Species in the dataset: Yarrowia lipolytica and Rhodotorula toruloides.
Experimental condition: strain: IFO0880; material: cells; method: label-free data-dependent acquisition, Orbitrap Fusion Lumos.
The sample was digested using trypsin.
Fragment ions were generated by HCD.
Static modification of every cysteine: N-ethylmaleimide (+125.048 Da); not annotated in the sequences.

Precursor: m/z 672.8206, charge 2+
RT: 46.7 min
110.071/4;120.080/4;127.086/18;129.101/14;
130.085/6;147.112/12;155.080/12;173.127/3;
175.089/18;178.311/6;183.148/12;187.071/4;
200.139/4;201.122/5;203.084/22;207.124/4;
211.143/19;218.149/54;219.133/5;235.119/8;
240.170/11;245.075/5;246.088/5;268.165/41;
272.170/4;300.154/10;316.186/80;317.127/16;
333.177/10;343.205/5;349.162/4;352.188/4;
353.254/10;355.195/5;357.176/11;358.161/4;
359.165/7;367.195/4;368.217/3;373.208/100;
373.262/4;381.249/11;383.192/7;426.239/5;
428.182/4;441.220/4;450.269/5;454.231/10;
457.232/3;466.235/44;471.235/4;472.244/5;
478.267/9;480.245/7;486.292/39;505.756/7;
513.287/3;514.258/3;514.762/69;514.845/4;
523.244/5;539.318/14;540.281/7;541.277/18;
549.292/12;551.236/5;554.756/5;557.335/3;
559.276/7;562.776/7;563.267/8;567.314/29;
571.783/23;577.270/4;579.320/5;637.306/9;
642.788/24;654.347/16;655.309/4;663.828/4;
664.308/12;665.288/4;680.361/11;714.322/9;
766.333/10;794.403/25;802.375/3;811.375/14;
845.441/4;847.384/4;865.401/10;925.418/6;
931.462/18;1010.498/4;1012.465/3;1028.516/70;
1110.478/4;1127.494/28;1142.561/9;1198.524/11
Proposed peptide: AMNPHNTVFDAK
ID confidence: 99%
Modifications: none
Error: -1.9 ppm
Bonds covered: 11 of 11
Precursor neutral mass: 1343.627 Da
Termini: one end was not made by the enzyme
Residues whose order the peaks leave open: none
Assignments: 147.11 = y(1) | 218.15 = y(2) | 333.18 = y(3) | 480.25 = y(4) | 579.32 = y(5) | 680.36 = y(6) | 794.40 = y(7) | 931.46 = y(8) | 466.24 = y(8) 2+ | 1028.52 = y(9) | 514.76 = y(9) 2+ | 1142.56 = y(10) | 571.78 = y(10) 2+ | 637.31 = y(11) 2+ | 203.08 = b(2) | 317.13 = b(3) | 551.24 = b(5) | 665.29 = b(6) | 766.33 = b(7) | 865.40 = b(8) | 1012.47 = b(9) | 1127.49 = b(10) | 1198.52 = b(11) | 129.10 = y(1)-H2O | 130.09 = y(1)-NH3 | 200.14 = y(2)-H2O | 201.12 = y(2)-NH3 | 457.23 = y(8)-H2O 2+ | 1010.50 = y(9)-H2O | 505.76 = y(9)-H2O 2+ | 562.78 = y(10)-H2O 2+ | 563.27 = y(10)-NH3 2+ | 847.38 = b(8)-H2O | 1110.48 = b(10)-NH3 | 175.09 = a(2) | 523.24 = a(5) | 664.31 = prec-NH3 2+ | 187.07 = internal DA | 207.12 = internal PH-CO | 235.12 = internal PH | 246.09 = internal MN | 349.16 = internal NPH | 110.07 = H immonium | 120.08 = F immonium